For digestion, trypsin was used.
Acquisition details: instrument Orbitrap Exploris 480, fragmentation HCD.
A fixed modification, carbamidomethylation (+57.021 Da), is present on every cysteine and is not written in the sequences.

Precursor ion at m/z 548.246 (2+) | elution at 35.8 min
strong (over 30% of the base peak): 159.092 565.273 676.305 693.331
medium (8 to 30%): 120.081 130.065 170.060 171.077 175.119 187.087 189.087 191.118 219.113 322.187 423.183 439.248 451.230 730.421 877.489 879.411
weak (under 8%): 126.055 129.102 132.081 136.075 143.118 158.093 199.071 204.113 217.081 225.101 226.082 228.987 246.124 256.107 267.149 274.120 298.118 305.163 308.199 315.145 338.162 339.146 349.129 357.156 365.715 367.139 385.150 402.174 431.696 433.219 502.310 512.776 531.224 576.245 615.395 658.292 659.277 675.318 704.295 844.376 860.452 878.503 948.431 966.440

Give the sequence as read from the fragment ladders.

Neutral precursor mass: 1094.477 Da, from m/z 548.246 at charge 2+.

y series, reading in from the C-terminus, initial value water plus a proton (19.018):
y1 175.119: +156.101 = R
y2 322.187: +147.068 = F
y3 451.230: +129.043 = E
y4 565.273: +114.043 = N
y5 693.331: +128.058 = Q
y6 879.411: +186.080 = W
y7 966.440: +87.029 = S
MH+ exceeds the last y ion by 129.04, corresponding to E

b ions, from the N-terminus, starting at a proton (1.007):
b2 217.081: +216.074 = maybe D + T, or E + S; order not shown
b4 531.224: +314.143 = maybe Q + W; order not shown

For the matched peptide, ESWQNEFR, the calculated mass is 1094.478 Da.

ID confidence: high
Peak labels: 159.092 Imm-W, 693.331 y(5), 565.273 y(4), 676.305 y(5)-NH3, 322.187 y(2), 175.119 y(1), 120.081 Imm-F, 879.411 y(6), 451.230 y(3), 189.087 a(2), 246.124 internal-SW-CO, 385.150 b(3)-H2O, 675.318 y(5)-H2O, 199.071 b(2)-H2O, 966.440 y(7), 315.145 internal-WQ, 274.120 internal-SW, 338.162 y(5)-H2O 2+, 305.163 y(2)-NH3, 217.081 b(2), 433.219 y(3)-H2O, 431.696 y(6)-NH3 2+, 158.093 y(1)-NH3, 402.174 internal-SWQ, 531.224 b(4), 256.107 internal-SW-H2O, 948.431 y(7)-H2O